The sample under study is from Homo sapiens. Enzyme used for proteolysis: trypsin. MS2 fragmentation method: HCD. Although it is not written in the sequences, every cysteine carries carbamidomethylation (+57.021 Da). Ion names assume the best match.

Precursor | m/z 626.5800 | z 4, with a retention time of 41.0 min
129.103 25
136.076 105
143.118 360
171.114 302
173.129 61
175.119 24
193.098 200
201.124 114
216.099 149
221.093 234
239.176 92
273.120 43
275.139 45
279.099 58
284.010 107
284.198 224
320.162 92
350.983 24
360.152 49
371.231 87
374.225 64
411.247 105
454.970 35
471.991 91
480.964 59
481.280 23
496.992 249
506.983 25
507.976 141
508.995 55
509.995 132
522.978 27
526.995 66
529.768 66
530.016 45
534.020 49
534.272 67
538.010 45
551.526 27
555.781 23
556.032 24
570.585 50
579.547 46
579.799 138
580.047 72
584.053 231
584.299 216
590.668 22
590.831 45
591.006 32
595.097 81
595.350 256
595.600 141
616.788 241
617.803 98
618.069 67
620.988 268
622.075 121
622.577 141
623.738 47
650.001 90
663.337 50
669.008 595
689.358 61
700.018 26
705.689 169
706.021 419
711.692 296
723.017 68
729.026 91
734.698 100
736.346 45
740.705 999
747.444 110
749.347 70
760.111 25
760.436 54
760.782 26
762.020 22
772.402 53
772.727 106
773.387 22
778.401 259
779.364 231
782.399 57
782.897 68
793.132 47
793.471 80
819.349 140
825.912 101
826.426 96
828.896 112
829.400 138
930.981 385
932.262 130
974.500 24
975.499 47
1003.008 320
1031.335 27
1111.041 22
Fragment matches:
- 175.119: y1+
- 411.247: y3+
- 689.358: y11++
- 782.399: y12++
- 825.912: y13++
- 930.981: y15++
- 620.988: y15+++
- 974.500: y16++
- 650.001: y16+++
- 1003.008: y17++
- 669.008: y17+++
- 711.692: y18+++
- 740.705: y19+++
- 555.781: y19++++
- 778.401: y20+++
- 584.053: y20++++
- 171.114: b2+
- 284.198: b3+
- 371.231: b4+
- 773.387: y12-H2O++
- 481.280: b5-H2O+
- 143.118: a2+
- 622.075: prec-H2O++++
- 273.120: internal SQG
- 360.152: internal SQGS
- 556.032: y19++++ iso1
- 584.299: y20++++ iso1
- 782.897: y12++ iso1
Peptide call: GLLSQGSPLSWEETKRHADHVR
Certainty: 99%
Chemical formula: C108H171N35O34
Monoisotopic mass: 2502.2728 Da
Precursor error: +7.2 ppm
Share of listed intensity explained: 45%
Protein: Glutamate--cysteine ligase catalytic subunit (GCLC, P48506)
Species: Homo sapiens
Precursor neutral mass: 2502.291 Da
Stretches of unproven order: G1-L2, P8-L9, E12-D19, H20-V21